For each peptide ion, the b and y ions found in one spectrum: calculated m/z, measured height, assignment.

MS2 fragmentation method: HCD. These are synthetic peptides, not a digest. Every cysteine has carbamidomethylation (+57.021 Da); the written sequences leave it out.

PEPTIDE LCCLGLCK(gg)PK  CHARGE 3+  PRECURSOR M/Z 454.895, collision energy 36
-----
929.524 [6] "y(7)"
816.440 [22] "y(6)"
759.418 [14] "y(5)"
646.334 [53] "y(4)"
604.258 [11] "b(5)"
547.237 [3] "b(4)"
486.303 [36] "y(3)"
434.153 [47] "b(3)"
380.213 [2] "y(5)(2+)"
323.671 [2] "y(4)(2+)"
274.122 [45] "b(2)"
244.166 [100] "y(2)"
147.113 [20] "y(1)"
-----

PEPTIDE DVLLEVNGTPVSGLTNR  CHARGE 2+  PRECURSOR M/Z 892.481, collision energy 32
-----
1456.775 [4] "y(14)"
1343.691 [22] "y(13)"
1214.649 [36] "y(12)"
1115.580 [66] "y(11)"
1001.537 [39] "y(10)"
944.516 [12] "y(9)"
843.468 [100] "y(8)"
840.446 [2] "b(8)"
783.425 [2] "b(7)"
746.416 [3] "y(7)"
669.382 [6] "b(6)"
647.347 [21] "y(6)"
570.313 [24] "b(5)"
560.315 [10] "y(5)"
503.294 [2] "y(4)"
441.271 [25] "b(4)"
422.238 [1] "y(8)(2+)"
390.210 [9] "y(3)"
328.187 [80] "b(3)"
289.162 [5] "y(2)"
215.103 [49] "b(2)"
175.119 [11] "y(1)"
-----

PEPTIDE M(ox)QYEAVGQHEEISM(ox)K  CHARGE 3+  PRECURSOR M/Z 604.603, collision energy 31
-----
1074.488 [31] "y(9)"
889.408 [25] "y(7)"
768.854 [100] "y(13)(2+)"
752.349 [34] "y(6)"
687.322 [68] "y(12)(2+)"
623.307 [70] "y(5)"
622.801 [86] "y(11)(2+)"
587.282 [73] "y(10)(2+)"
568.207 [11] "b(4)"
537.748 [79] "y(9)(2+)"
494.264 [10] "y(4)"
445.208 [31] "y(7)(2+)"
439.165 [20] "b(3)"
381.180 [29] "y(3)"
294.148 [17] "y(2)"
276.101 [62] "b(2)"
147.113 [67] "y(1)"
-----

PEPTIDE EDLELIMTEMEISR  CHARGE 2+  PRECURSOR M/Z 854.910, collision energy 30
-----
1351.660 [12] "y(11)"
1222.617 [31] "y(10)"
1109.533 [63] "y(9)"
996.449 [100] "y(8)"
865.408 [39] "y(7)"
764.361 [16] "y(6)"
713.372 [6] "b(6)"
635.318 [12] "y(5)"
600.288 [22] "b(5)"
555.270 [6] "y(9)(2+)"
504.278 [6] "y(4)"
487.203 [22] "b(4)"
375.235 [6] "y(3)"
358.161 [21] "b(3)"
262.151 [8] "y(2)"
245.077 [20] "b(2)"
175.119 [4] "y(1)"
-----

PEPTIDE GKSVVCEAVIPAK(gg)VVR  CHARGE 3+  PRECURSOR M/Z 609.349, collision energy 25
-----
1043.555 [17] "b(10)"
995.636 [2] "y(8)"
930.471 [41] "b(9)"
896.568 [10] "y(7)"
831.403 [14] "b(8)"
820.961 [3] "y(14)(2+)"
783.484 [100] "y(6)"
760.366 [3] "b(7)"
727.911 [1] "y(12)(2+)"
686.431 [4] "y(5)"
678.377 [1] "y(11)(2+)"
631.323 [1] "b(6)"
615.394 [2] "y(4)"
522.281 [3] "b(10)(2+)"
471.293 [2] "b(5)"
465.739 [6] "b(9)(2+)"
448.787 [10] "y(7)(2+)"
416.205 [6] "b(8)(2+)"
392.245 [63] "y(6)(2+)"
373.256 [2] "y(3)"
274.187 [1] "y(2)"
186.124 [4] "b(2)"
175.119 [2] "y(1)"
-----

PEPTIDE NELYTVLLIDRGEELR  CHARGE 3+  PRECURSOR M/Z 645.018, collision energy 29
-----
910.002 [4] "y(15)(2+)"
845.480 [88] "y(14)(2+)"
788.938 [100] "y(13)(2+)"
759.411 [6] "y(6)"
707.407 [65] "y(12)(2+)"
656.883 [18] "y(11)(2+)"
607.349 [21] "y(10)(2+)"
603.310 [2] "y(5)"
550.807 [8] "y(9)(2+)"
494.265 [5] "y(8)(2+)"
417.246 [2] "y(3)"
380.209 [7] "y(6)(2+)"
357.177 [26] "b(3)"
288.203 [13] "y(2)"
244.093 [41] "b(2)"
175.119 [5] "y(1)"
-----

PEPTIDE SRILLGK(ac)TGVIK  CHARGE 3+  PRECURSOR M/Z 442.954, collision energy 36
-----
810.520 [6] "b(7)"
744.461 [30] "y(7)"
687.440 [6] "y(6)"
640.414 [15] "b(6)"
583.393 [23] "b(5)"
517.334 [46] "y(5)"
470.309 [100] "b(4)"
416.287 [29] "y(4)"
359.265 [7] "y(3)"
357.224 [43] "b(3)"
292.200 [13] "b(5)(2+)"
260.197 [65] "y(2)"
244.140 [35] "b(2)"
235.658 [9] "b(4)(2+)"
147.113 [82] "y(1)"
-----

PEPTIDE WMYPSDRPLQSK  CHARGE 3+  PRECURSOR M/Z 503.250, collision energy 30
-----
1027.553 [19] "y(9)"
930.500 [7] "y(8)"
843.468 [2] "y(7)"
728.441 [4] "y(6)"
661.332 [20] "y(11)(2+)"
595.812 [59] "y(10)(2+)"
572.340 [3] "y(5)"
514.280 [100] "y(9)(2+)"
465.754 [3] "y(8)(2+)"
364.724 [3] "y(6)(2+)"
362.203 [1] "y(3)"
318.127 [8] "b(2)"
234.145 [9] "y(2)"
147.113 [6] "y(1)"
-----